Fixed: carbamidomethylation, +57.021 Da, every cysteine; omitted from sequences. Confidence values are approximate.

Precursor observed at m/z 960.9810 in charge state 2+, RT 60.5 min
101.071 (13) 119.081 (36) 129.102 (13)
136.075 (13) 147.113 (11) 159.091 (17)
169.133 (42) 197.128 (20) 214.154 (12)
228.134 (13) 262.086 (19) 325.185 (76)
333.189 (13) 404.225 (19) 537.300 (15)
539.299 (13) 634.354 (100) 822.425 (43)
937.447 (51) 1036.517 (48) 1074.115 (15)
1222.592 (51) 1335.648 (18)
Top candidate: TCPVQLWVDSTPPPGTR[+10.0083]
Certainty: 0.90
Modified residues: a heavy SILAC label on R17
Error: +1.8 ppm
Cleavages seen: 7 of 16
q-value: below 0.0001
From protein: Cellular tumor antigen p53 (TP53, P04637)
Position in protein: 140-156
Precursor neutral mass: 1919.947 Da
Stretches of unproven order: T1-C2, P3-L6, S10-T11, P13-R17
Assignments:
- y6, 634.354
- y3-H2O, 325.185
- y11, 1222.592
- y9, 937.447
- y10, 1036.517
- y8, 822.425
- int PV-CO, 169.133
- int PV, 197.128
- b2, 262.086
- immonium W, 159.091
- y5, 537.300
- immonium Q, 101.071
- int VQ, 228.134

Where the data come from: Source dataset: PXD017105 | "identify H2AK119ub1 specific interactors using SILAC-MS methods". The specimen is from Homo sapiens. Sample details: strain: HEK293T; material: nuclear extract pull-down; extract: mononucleosome pull-down, in-gel digest; bait: H2AK119ub1 mononucleosome and unmodified H2A mononucleosome mixed. Proteins were subjected to digestion with trypsin. Fragmentation: HCD; instrument: Q Exactive.